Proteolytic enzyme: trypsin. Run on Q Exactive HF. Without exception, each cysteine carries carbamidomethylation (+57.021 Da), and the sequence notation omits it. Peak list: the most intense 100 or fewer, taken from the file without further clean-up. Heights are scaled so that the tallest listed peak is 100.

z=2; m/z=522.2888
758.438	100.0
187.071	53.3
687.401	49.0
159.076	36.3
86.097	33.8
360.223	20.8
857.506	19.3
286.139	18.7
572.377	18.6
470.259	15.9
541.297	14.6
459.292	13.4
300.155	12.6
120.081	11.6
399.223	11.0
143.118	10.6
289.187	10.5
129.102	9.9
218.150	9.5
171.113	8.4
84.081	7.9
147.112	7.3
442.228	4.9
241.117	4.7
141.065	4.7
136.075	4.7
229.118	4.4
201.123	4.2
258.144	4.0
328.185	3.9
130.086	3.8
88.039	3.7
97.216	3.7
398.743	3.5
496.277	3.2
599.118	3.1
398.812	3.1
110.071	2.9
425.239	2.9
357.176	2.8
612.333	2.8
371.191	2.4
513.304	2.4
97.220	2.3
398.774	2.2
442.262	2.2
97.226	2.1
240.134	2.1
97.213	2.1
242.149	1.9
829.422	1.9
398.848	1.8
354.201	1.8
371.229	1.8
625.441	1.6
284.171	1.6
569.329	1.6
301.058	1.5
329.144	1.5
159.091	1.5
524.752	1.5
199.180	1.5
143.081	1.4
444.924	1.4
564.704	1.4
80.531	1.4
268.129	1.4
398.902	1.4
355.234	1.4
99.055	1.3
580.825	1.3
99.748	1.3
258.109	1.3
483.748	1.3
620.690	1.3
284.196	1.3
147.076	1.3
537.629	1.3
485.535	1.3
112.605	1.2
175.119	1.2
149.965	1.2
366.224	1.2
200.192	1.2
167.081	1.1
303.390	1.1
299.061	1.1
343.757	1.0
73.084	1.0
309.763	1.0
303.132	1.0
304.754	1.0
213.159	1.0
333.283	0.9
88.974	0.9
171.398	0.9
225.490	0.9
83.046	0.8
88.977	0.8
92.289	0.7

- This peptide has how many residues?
  11 residues.

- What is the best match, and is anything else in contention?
  DAVADLVAAAK (prob. 99%)

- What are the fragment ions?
  84.081 (imm. K-NH3) | 86.097 (imm. L/I) | 88.039 (a_1) | 129.102 (y_1-H2O) | 130.086 (y_1-NH3) | 143.081 (AA internal) | 143.118 (AV-CO internal) | 147.112 (y_1) | 159.076 (a_2) | 171.113 (AV internal) | 187.071 (b_2) | 201.123 (y_2-NH3) | 213.159 (LV internal) | 218.150 (y_2) | 229.118 (DL internal) | 242.149 (AVA internal) | 258.144 (a_3) | 268.129 (b_3-H2O) | 284.196 (LVA internal) | 286.139 (b_3) | 289.187 (y_3) | 300.155 (ADL internal) | 328.185 (DLV internal) | 355.234 (LVAA internal) | 357.176 (b_4) | 360.223 (y_4) | 399.223 (VADL internal) | 442.262 (y_5-NH3) | 459.292 (y_5) | 572.377 (y_6) | 687.401 (y_7) | 758.438 (y_8) | 857.506 (y_9)

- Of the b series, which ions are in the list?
  b2, b3 and b4.

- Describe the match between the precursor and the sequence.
  Calc. m/z 522.2902, error -2.7 ppm.

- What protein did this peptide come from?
  Putative talin (G4V654), residues 2525 to 2535; it is shared, with other genes numbering 3.

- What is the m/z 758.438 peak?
  You are looking at y_8 at m/z 758.438, which corresponds to the last 8 residues (ADLVAAAK), charge 1+.